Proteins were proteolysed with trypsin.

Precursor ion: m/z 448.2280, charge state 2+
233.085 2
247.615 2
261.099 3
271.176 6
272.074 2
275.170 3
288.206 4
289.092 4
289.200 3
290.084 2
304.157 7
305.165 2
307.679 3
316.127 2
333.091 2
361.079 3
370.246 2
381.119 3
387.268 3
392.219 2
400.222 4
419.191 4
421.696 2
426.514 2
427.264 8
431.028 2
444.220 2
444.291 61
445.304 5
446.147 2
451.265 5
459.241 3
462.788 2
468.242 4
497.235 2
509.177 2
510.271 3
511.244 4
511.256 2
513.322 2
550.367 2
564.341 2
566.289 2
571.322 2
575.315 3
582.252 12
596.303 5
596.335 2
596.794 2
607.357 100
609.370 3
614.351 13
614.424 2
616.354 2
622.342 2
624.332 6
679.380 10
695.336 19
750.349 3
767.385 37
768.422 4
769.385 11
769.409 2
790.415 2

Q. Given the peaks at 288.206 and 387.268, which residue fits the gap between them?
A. The peaks are 99.062 apart, matching valine (V) with residue mass 99.068.

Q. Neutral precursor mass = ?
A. It comes to 894.441 Da, via (m/z − 1.00728) × 2.

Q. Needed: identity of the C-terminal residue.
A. Residue: arginine (R).

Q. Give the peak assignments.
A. 288.21 is y2 +LR; 387.27 is y3 +V; 444.29 is y4 +G; 607.36 is y5 +Y; 767.39 is y6 +C(+57.02); 289.09 is b2 +(+57.02)-AC(+57.02); 509.18 is b4 +YG; 271.18 is y2-NH3; 370.25 is y3-NH3; 427.26 is y4-NH3; 750.35 is y6-NH3; 261.10 is a2; 381.12 is int. C(+57.02)YG

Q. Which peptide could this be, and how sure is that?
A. (+57.02)-AC(+57.02)YGVLR
Certainty: fairly confident, 90%
Close rivals: none